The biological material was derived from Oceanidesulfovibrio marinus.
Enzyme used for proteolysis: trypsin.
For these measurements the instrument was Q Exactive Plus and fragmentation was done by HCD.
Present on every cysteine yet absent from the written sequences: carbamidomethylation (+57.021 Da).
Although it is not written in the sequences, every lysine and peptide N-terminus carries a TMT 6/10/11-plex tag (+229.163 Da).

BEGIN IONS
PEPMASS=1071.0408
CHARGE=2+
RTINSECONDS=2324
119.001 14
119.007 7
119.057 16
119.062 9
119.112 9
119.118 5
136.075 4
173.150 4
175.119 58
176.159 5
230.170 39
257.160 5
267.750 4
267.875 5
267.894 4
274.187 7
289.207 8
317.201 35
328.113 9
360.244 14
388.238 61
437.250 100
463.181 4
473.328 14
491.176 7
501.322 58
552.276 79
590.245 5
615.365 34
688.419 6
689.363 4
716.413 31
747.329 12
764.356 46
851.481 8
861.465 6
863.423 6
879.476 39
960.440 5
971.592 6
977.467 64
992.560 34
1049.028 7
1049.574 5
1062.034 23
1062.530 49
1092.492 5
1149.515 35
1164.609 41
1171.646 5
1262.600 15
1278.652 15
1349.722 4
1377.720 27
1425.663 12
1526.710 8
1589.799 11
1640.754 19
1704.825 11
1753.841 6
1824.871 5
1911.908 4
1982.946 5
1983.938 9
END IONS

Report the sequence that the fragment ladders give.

Precursor record: m/z 1071.0408 | charge 2+ | neutral mass 2140.067 Da.

From a start of water plus a proton (19.018), the y ions read from the C-terminal end:
y1 175.119: +156.101 = R
y2 274.187: +99.068 = V
y3 437.250: +163.063 = Y
y4 552.276: +115.026 = D
y6 764.356: +212.080 = a mass that would fit D + P
y7 863.423: +99.067 = V
y8 977.467: +114.044 = N
y9 1092.492: +115.025 = D
y10 1149.515: +57.023 = G
y11 1262.600: +113.085 = L/I
y12 1425.663: +163.063 = Y
y13 1526.710: +101.047 = T
y14 1640.754: +114.044 = N
y15 1753.841: +113.087 = L/I
y16 1824.871: +71.030 = A
What is left from the last y ion to MH+: 316.20 = S with the terminal +229.16

Stepping through the b ions from the N-terminus, beginning from a proton (1.007):
b1 317.201: +316.194 = S with the terminal +229.16
b2 388.238: +71.037 = A
b3 501.322: +113.084 = L/I
b4 615.365: +114.043 = N
b5 716.413: +101.048 = T
b6 879.476: +163.063 = Y
b7 992.560: +113.084 = L/I
b8 1049.574: +57.014 = G
b9 1164.609: +115.035 = D
b10 1278.652: +114.043 = N
b11 1377.720: +99.068 = V
b13 1589.799: +212.079 = a mass that would fit D + P
b14 1704.825: +115.026 = D
Step from the final b ion to the whole peptide (MH+ - H2O): 418.24 = a gap, left open

Sequence with mass gaps: SALNTYLGDNV[gap 212.079]DYVR. Each L may be isoleucine.

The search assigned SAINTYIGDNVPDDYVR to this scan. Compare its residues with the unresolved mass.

212.079 = PD (calculated 212.080)
Peptide mass: 2140.064 Da (calculated).

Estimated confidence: 0.99
Peak labels:
175.119 → y1
274.187 → y2
437.250 → y3
552.276 → y4
764.356 → y6
863.423 → y7
977.467 → y8
1092.492 → y9
1149.515 → y10
1262.600 → y11
1425.663 → y12
1526.710 → y13
1640.754 → y14
1753.841 → y15
1824.871 → y16
317.201 → b1
388.238 → b2
501.322 → b3
615.365 → b4
716.413 → b5
879.476 → b6
992.560 → b7
1049.574 → b8
1164.609 → b9
1278.652 → b10
1377.720 → b11
1589.799 → b13
1704.825 → b14
257.160 → y2-NH3
747.329 → y6-NH3
960.440 → y8-NH3
861.465 → b6-H2O
289.207 → a1
360.244 → a2
473.328 → a3
688.419 → a5
851.481 → a6
1349.722 → a11
1062.034 → precursor-H2O++
1062.530 → precursor-NH3++
328.113 → PDD internal
491.176 → PDDY internal
590.245 → PDDYV internal
136.075 → immonium Y
230.170 → intact tag